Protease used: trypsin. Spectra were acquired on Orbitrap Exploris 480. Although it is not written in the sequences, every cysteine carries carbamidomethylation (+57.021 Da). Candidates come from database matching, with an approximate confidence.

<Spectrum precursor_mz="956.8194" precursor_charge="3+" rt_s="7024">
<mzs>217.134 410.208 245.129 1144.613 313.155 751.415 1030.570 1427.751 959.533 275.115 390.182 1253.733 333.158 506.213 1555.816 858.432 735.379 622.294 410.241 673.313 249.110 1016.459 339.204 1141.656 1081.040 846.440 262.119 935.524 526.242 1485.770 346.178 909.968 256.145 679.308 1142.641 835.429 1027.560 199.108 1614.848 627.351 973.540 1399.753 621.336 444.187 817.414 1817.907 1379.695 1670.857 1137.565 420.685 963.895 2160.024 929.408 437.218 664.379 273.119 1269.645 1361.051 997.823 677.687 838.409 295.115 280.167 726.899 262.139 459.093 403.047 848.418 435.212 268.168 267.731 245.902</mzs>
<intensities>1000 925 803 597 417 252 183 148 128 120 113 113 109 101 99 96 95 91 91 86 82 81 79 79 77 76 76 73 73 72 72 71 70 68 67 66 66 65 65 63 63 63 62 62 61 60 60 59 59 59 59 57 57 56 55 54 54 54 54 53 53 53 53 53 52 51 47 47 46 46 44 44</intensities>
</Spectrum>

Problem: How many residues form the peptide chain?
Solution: The peptide has 28 residues.

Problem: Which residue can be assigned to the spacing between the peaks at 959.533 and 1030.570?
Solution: The two peaks differ by 71.037; this matches alanine (A), residue mass 71.037.

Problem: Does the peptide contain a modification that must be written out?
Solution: Negative.

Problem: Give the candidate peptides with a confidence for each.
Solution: GPIAALGEHLANPWGANFATNGISVPFF [0.99]

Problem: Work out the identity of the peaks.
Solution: y2 = 313.155, y3 = 410.208, b3 = 268.168, b4 = 339.204, b5 = 410.241, b10 = 959.533, b11 = 1030.570, b12 = 1144.613, b13^2+ = 621.336, b14 = 1427.751, b16 = 1555.816, b17^2+ = 835.429, b26-18^2+ = 1269.645, a14 = 1399.753, internal TNG = 273.119, internal ANF = 333.158, internal LGEH = 437.218, internal PWGAN = 526.242, internal PWGANF = 673.313

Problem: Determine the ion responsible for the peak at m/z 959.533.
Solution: The peak at m/z 959.533 is assigned to b10, which represents the first 10 residues (GPIAALGEHL), charge 1+.

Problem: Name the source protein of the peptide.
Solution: Chlorophyll a-b binding protein, chloroplastic (Lhca1, Q05093), residues 201 to 228 (not unique: other genes encoding it, 1).

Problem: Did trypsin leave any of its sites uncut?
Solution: None.

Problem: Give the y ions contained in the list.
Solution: y2 and y3.